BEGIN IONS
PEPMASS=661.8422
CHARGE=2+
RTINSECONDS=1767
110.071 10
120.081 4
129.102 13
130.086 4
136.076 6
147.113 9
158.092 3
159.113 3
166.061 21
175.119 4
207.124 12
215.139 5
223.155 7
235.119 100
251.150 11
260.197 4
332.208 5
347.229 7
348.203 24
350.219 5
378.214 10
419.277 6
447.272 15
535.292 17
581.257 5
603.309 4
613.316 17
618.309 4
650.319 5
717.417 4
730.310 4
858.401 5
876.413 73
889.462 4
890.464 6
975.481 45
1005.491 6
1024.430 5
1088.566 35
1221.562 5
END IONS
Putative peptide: PHIVPEDGMSLK
Reliability: 0.99
Modified residues: none; Molecular formula: C58H95N15O18S; Calculated monoisotopic mass: 1321.6700 Da; Error: -0.1 ppm; Explained intensity: 80%; Bonds covered: 9 of 11; Peptide ends: one end was not made by the enzyme; Order not fixed by the main ion series: P5-E6, G8-M9
Matched peaks: 110.07 [immonium H]; 129.10 [y1-H2O]; 130.09 [y1-NH3]; 147.11 [y1]; 207.12 [a2]; 223.16 [internal HI-CO]; 235.12 [b2]; 251.15 [internal HI]; 260.20 [y2]; 347.23 [y3]; 348.20 [b3]; 350.22 [internal HIV]; 419.28 [a4]; 447.27 [b4]; 535.29 [y5]; 613.32 [y11 2+]; 650.32 [y6]; 858.40 [y8-H2O]; 876.41 [y8]; 975.48 [y9]; 1088.57 [y10]

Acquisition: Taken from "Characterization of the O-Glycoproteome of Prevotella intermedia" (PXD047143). The sample material stems from Prevotella intermedia ATCC 25611 = DSM 20706. Protein digestion was performed with trypsin. Instrument and fragmentation method: Orbitrap Fusion Lumos, HCD.